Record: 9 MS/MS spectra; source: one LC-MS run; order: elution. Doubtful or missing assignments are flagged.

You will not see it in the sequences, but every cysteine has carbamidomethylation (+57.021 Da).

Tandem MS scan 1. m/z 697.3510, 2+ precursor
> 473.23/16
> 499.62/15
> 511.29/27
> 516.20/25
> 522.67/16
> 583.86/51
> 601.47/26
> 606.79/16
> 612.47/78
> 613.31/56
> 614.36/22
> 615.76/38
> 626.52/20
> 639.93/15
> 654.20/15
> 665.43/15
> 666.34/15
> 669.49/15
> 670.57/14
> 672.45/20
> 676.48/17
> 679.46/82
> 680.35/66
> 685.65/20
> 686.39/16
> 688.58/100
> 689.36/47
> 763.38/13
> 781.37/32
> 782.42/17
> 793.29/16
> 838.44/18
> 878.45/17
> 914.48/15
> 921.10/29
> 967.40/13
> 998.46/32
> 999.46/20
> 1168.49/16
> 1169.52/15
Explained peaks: precursor-H2O²⁺ = 688.58 | y7 = 601.47 | y8 = 672.45 | y15²⁺ = 626.52 | y5 = 473.23 | b10 = 793.29 | y12 = 914.48
Candidates, best first:
1. AAYSSGGGAAGAGLAGR (less likely)

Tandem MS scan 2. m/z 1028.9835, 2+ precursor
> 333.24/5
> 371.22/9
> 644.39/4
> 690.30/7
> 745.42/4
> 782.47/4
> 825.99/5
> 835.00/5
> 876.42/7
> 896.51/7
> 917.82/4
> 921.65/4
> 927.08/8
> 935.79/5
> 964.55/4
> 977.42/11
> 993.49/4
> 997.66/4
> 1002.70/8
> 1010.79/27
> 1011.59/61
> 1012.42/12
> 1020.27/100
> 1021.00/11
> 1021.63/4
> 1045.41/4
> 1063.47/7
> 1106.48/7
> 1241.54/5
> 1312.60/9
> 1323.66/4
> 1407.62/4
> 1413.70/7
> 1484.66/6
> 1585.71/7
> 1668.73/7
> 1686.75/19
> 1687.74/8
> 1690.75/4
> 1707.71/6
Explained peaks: precursor-H2O²⁺ = 1020.27 | b17 = 1686.75 | b13 = 1312.60 | y4 = 371.22 | b17 M+1 = 1687.74 | b17-H2O = 1668.73 | b14 = 1413.70 | b16 = 1585.71 | b15 = 1484.66 | b12 = 1241.54 | y8 = 745.42 | y7 = 644.39 | b10 = 1045.41 | y14 = 1323.66
Candidates, best first:
1. SEESTTVHSSPVATATTPSPA (highly likely)
Share of listed intensity explained: 45%
Cleavages seen: 8 of 20
Peptide ends: one end was not made by the enzyme

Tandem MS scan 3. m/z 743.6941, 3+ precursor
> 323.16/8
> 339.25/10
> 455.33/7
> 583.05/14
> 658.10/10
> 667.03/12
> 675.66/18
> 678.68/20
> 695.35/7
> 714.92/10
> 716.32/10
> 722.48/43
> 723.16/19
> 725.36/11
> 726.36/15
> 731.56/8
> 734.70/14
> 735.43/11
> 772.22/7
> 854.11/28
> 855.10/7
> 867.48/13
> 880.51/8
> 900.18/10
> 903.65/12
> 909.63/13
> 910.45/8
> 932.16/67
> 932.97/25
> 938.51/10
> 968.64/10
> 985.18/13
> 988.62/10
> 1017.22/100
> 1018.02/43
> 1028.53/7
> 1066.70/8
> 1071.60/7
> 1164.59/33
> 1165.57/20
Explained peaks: y18²⁺ = 1017.22 | y16²⁺ = 932.16 | b14²⁺ = 722.48 | y14²⁺ = 854.11 | y18³⁺ = 678.68 | y11²⁺ = 675.66 | y15²⁺ = 903.65 | b8-H2O = 725.36 | b13²⁺ = 658.10 | a4 = 339.25 | y17²⁺ = 988.62 | b18²⁺ = 968.64 | y19²⁺ = 1066.70 | b9 = 880.51 | b19³⁺ = 695.35 | y13²⁺ = 772.22 | y8 = 1028.53
Candidates, best first:
1. PVGIGVYGHPSHLESEFEM[Oxidation]K (almost certain)
Share of listed intensity explained: 53%
Cleavages seen: 13 of 19

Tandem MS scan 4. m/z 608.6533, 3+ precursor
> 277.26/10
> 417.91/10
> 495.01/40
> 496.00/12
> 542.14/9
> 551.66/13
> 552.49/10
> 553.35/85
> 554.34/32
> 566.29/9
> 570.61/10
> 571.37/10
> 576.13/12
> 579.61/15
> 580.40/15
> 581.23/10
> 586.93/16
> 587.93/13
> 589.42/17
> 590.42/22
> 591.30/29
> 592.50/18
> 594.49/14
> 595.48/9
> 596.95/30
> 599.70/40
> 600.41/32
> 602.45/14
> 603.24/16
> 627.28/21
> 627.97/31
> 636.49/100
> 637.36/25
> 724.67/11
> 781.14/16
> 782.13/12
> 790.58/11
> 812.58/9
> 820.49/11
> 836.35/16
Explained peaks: b14²⁺ = 636.49 | y5 = 553.35 | y10²⁺ = 495.01 | y5 M+1 = 554.34 | b9 = 836.35 | y5²⁺ = 277.26
Candidates, best first:
1. DTHPGSPGSPGPALRPLPA (more likely than not)

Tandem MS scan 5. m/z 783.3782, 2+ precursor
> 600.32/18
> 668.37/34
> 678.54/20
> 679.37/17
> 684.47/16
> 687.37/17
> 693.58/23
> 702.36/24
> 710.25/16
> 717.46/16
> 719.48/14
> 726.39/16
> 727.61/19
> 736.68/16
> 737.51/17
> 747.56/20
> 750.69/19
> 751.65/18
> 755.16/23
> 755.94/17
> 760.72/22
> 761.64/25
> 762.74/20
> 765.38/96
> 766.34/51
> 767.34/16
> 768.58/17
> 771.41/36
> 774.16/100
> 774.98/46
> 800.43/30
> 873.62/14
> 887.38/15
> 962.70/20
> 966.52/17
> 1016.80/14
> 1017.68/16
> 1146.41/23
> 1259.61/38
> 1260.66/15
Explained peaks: precursor-H2O²⁺ = 774.16 | y8 = 766.34 | b11 = 1259.61 | b7 = 800.43 | b10 = 1146.41 | b5 = 600.32 | y7 = 679.37 | b6 = 687.37 | y10 = 966.52 | y8 M+1 = 767.34 | b8 = 887.38 | b11 M+1 = 1260.66
Candidates, best first:
1. KEDNLSLSCVIGSSG (almost certain)
Share of listed intensity explained: 35%
Cleavages seen: 6 of 14
Peptide ends: one end was not made by the enzyme

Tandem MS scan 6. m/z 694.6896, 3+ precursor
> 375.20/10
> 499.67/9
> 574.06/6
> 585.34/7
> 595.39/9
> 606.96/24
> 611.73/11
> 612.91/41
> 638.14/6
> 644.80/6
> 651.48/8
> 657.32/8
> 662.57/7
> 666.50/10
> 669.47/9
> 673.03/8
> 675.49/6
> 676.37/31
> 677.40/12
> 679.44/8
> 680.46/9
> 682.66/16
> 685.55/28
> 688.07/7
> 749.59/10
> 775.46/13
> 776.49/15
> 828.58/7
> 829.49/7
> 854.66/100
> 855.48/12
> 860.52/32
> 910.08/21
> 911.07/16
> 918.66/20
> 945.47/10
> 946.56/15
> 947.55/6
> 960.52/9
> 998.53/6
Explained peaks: y16²⁺ = 854.66 | y12²⁺ or y17³⁺ = 612.91 | y17²⁺ = 918.66 | b3 = 375.20 | y14²⁺ = 749.59 | y13²⁺ = 669.47 | y10²⁺ = 499.67 | b5 = 585.34 | y10 = 998.53
Candidates, best first:
1. FVQPICLPEPGSTFPAGHK (highly likely)
Share of listed intensity explained: 35%
Cleavages seen: 5 of 18
Peptide ends: one end was not made by the enzyme

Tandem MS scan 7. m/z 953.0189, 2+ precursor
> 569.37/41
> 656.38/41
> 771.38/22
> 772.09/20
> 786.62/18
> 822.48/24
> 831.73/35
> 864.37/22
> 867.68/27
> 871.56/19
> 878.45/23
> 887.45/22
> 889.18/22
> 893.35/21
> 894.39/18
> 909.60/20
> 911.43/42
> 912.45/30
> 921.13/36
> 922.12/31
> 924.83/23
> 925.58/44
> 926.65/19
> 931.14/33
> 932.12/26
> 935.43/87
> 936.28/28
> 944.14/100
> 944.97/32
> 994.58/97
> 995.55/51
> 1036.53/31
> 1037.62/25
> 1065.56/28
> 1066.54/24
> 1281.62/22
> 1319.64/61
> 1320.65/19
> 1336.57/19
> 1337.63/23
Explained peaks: precursor-H2O²⁺ = 944.14 | y9 = 994.58 | b13-NH3 = 1319.64 | y9 M+1 = 995.55 | b9 = 911.43 | y6 = 656.38 | y5 = 569.37 | b9 M+1 = 912.45 | y10 = 1065.56 | y10 M+1 = 1066.54 | b8-H2O = 822.48 | y13 = 1337.63 | b9-H2O = 893.35 | b13-NH3 M+1 = 1320.65 | b13 = 1336.57 | y15²⁺ = 786.62
Candidates, best first:
1. GYLFSGSQAPQLSPALLR (highly likely)
Share of listed intensity explained: 48%
Cleavages seen: 6 of 17
Peptide ends: one end was not made by the enzyme

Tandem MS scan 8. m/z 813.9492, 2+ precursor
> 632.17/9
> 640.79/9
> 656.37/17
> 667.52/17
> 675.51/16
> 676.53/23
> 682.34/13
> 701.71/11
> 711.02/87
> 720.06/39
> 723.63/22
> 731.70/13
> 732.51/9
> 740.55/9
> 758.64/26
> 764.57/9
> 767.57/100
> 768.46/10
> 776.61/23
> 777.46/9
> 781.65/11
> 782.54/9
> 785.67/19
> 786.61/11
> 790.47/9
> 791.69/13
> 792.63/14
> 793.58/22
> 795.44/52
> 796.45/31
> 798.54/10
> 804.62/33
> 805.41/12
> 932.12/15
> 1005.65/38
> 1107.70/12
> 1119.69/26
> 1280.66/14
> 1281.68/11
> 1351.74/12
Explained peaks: -
Candidates, best first: unidentified

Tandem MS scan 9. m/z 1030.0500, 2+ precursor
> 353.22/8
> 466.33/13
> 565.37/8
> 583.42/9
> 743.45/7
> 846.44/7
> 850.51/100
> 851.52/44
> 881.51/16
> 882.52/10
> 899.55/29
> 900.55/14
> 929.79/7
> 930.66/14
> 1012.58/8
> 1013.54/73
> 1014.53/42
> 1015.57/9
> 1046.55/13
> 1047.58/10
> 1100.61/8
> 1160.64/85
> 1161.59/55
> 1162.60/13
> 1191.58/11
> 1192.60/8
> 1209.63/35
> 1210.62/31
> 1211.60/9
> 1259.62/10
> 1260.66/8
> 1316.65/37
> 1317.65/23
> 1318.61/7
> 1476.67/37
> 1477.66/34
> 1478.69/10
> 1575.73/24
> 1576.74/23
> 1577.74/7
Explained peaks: y8 = 850.51 | y10 = 1160.64 | y9 = 1013.54 | y10 M+1 = 1161.59 | y8 M+1 = 851.52 | y9 M+1 = 1014.53 | y13 = 1476.67 | y12 = 1316.65 | b11 = 1209.63 | y13 M+1 = 1477.66 | b11 M+1 = 1210.62 | b9 = 899.55 | y14 = 1575.73 | y12 M+1 = 1317.65 | y14 M+1 = 1576.74 | b9-H2O = 881.51 | b9 M+1 = 900.55 | b10 = 1046.55 | b5-H2O or y4 = 466.33 | b11-H2O = 1191.58 | b10 M+1 = 1047.58 | y11 = 1259.62 | b9-H2O M+1 = 882.52 | b6 = 583.42 | b6-H2O = 565.37 | b4-H2O = 353.22 | y11 M+1 = 1260.66 | y17²⁺ = 929.79 | b7 = 743.45
Candidates, best first:
1. SLIGIVCGVFYPSSLAFTK (almost certain)
Share of listed intensity explained: 89%
Cleavages seen: 8 of 18
Peptide ends: one end was not made by the enzyme

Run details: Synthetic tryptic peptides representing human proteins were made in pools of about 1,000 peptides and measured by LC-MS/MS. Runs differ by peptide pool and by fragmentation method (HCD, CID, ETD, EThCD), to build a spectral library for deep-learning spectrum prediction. The sample: run type: standard; material: synthetic tryptic peptide pool. The spectra come from Orbitrap Fusion ETD, and fragmentation was by CID. Fragment tolerance: 0.5 m/z. These are synthetic peptides, not a digest.